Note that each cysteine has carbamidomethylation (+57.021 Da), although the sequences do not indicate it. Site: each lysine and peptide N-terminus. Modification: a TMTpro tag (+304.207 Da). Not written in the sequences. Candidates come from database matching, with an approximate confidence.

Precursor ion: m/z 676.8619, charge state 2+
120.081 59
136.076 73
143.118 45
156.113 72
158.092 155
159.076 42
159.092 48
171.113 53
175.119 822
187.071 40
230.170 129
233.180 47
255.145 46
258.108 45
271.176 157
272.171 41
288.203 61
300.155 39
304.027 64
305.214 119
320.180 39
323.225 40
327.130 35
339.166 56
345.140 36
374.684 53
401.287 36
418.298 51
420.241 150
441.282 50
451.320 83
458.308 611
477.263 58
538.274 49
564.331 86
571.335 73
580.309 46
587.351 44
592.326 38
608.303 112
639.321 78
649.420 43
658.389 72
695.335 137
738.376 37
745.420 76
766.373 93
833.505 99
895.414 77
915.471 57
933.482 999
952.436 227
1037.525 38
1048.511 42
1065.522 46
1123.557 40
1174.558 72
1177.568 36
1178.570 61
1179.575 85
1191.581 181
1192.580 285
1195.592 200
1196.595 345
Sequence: DGMSAEGLLR (99%)
Modifications: only the fixed ones; Calculated monoisotopic mass: 1351.7090 Da; Error: +0.2 ppm; Share of listed intensity explained: 62%; Bonds covered: 9 of 9
Annotation: 143.12 -> GL-CO internal; 158.09 -> y1-NH3; 159.08 -> SA internal; 171.11 -> GL internal; 175.12 -> y1; 187.07 -> EG internal; 258.11 -> AEG internal; 271.18 -> y2-NH3; 288.20 -> y2; 300.16 -> EGL internal; 305.21 -> whole tag; 345.14 -> SAEG internal; 401.29 -> y3; 420.24 -> b1; 441.28 -> y4-NH3; 458.31 -> y4; 477.26 -> b2; 580.31 -> a3; 587.35 -> y5; 608.30 -> b3; 658.39 -> y6; 695.34 -> b4; 738.38 -> a5; 745.42 -> y7; 766.37 -> b5; 895.41 -> b6; 915.47 -> y9-H2O; 933.48 -> y9; 952.44 -> b7; 1037.53 -> a8; 1065.52 -> b8

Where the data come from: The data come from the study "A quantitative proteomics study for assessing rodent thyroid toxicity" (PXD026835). The sample was prepared from Rattus norvegicus. Sample conditions: strain: Wistar (RjHan:WI), male; material: liver; fraction: 2. For digestion, trypsin was used. Fragmentation: HCD; instrument: Q Exactive HF.